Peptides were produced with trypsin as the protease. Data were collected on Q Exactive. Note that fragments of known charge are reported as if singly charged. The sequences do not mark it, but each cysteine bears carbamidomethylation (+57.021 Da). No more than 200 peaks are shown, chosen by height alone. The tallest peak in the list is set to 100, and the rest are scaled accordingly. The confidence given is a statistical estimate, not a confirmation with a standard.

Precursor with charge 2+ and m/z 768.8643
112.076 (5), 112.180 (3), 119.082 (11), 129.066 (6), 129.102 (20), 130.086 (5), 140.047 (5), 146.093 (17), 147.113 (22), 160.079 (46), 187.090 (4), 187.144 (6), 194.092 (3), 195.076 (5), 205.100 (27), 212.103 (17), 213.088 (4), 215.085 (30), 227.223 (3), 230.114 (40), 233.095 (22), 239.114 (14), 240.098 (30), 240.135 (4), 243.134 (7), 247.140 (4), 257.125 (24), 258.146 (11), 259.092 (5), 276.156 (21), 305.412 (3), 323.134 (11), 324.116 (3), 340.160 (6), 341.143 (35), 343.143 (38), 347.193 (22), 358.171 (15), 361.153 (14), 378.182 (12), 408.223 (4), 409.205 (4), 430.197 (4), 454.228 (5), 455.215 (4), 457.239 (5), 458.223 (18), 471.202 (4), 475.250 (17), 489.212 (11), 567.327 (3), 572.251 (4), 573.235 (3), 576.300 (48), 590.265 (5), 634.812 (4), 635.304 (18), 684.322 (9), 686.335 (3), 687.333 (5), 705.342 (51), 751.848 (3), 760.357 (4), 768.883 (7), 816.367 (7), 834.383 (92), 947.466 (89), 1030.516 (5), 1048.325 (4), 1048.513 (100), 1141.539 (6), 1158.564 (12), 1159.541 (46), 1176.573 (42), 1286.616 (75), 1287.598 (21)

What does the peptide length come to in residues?
Residue count: 13.

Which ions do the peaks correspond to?
y1-H2O (129.10); y1-NH3 (130.09); y1 (147.11); a2 (205.10); internal-TQ-H2O (212.10); b2-H2O (215.09); internal-TQ (230.11); b2 (233.10); internal-LE (243.13); internal-QQ (257.13); y2-H2O (258.15); internal-EE (259.09); y2 (276.16); internal-TQQ-H2O (340.16); b3-H2O (343.14); y3 (347.19); internal-TQQ (358.17); b3 (361.15); y4-H2O (457.24); y4-NH3 (458.22); b4-H2O (471.20); y4 (475.25); b4 (489.21); b5-H2O (572.25); b5-NH3 (573.24); y5 (576.30); b5 (590.27); y6-H2O (687.33); y6 (705.34); precursor-NH3^2 (760.36); y7-H2O (816.37); y7 (834.38); y8 (947.47); y9 (1048.51); y10-H2O (1158.56); y10-NH3 (1159.54); y10 (1176.57); y11-H2O (1286.62); y11-NH3 (1287.60)

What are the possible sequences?
MTQQTLEETQAEK
Match confidence: 99%
Runners-up: none in contention